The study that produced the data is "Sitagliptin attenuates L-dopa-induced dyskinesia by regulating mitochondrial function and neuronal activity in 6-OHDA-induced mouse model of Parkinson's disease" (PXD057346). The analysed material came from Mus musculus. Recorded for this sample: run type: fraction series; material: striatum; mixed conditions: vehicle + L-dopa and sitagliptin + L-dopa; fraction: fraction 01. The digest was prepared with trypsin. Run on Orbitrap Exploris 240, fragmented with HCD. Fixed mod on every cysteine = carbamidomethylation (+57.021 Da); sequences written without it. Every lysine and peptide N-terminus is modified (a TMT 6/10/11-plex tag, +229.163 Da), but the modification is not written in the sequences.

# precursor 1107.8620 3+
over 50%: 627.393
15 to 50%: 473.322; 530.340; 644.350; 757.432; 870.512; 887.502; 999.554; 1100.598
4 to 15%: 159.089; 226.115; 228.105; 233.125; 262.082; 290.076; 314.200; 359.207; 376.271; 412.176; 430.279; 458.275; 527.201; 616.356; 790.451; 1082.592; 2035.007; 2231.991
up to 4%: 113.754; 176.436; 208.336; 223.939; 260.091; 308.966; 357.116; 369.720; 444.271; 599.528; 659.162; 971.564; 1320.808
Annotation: 376.271 is y1, 473.322 is y2, 530.340 is y3, 627.393 is y4, 314.200 is y4++, 790.451 is y5, 887.502 is y6, 359.207 is b1, 458.275 is b2, 644.350 is b3, 757.432 is b4, 870.512 is b5, 999.554 is b6, 1100.598 is b7, 1082.592 is b7-H2O, 2231.991 is b16-NH3, 430.279 is a2, 616.356 is a3, 971.564 is a6, 226.115 is internal PQ, 262.082 is internal CE-CO, 290.076 is internal CE, 412.176 is internal PQAD, 527.201 is internal PQADD, 159.089 is Imm-W
Best match: EVWLLETPQADDFWCEGEPYPGPK (confidence 0.99)
PTMs: only the fixed ones
Elemental formula: C148[13C]8H223N31[15N]2O45S
Theoretical neutral mass: 3320.6106 Da
Matched intensity: 88%
Residues the ladder does not order: P8-E18